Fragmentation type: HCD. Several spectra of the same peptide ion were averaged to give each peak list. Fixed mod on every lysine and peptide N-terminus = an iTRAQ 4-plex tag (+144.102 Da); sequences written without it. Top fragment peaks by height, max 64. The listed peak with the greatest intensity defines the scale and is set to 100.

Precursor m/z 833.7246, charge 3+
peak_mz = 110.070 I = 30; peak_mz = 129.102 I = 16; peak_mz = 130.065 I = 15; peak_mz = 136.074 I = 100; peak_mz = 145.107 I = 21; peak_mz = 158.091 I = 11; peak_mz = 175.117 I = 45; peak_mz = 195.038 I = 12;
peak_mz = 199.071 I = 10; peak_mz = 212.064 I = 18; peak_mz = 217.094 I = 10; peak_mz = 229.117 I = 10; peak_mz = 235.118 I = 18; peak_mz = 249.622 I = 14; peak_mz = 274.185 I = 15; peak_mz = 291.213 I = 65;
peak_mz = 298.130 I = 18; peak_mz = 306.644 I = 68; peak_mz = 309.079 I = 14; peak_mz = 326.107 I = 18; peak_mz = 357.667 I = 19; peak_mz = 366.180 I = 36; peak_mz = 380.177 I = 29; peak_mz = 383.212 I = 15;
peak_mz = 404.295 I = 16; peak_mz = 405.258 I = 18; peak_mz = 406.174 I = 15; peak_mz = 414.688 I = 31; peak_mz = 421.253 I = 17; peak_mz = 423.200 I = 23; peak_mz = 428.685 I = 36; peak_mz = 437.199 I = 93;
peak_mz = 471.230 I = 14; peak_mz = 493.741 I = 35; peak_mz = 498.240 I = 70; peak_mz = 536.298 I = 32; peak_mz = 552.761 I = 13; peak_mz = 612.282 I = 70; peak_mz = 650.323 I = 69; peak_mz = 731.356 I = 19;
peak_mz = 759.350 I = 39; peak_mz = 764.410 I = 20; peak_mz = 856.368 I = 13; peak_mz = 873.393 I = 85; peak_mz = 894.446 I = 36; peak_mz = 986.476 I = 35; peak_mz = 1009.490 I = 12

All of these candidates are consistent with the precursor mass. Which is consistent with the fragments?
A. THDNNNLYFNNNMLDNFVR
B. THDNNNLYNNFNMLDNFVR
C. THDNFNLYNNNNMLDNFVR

THDNFNLYNNNNMLDNFVR (C).

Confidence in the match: 99%
Labelled peaks: 175.12 is y_1, 274.19 is y_2, 421.25 is y_3, 650.32 is y_5, 894.45 is y_7, 383.21 is b_2, 498.24 is b_3, 249.62 is b_3(2+), 612.28 is b_4, 306.64 is b_4(2+), 759.35 is b_5, 380.18 is b_5(2+), 873.39 is b_6, 437.20 is b_6(2+), 986.48 is b_7, 493.74 is b_7(2+), 158.09 is y_1-NH3, 552.76 is y_9-H2O(2+), 298.13 is b_4-NH3(2+), 856.37 is b_6-NH3, 428.69 is b_6-NH3(2+), 731.36 is a_5, 229.12 is internal LD, 110.07 is imm H, 136.07 is imm Y, 145.11 is intact tag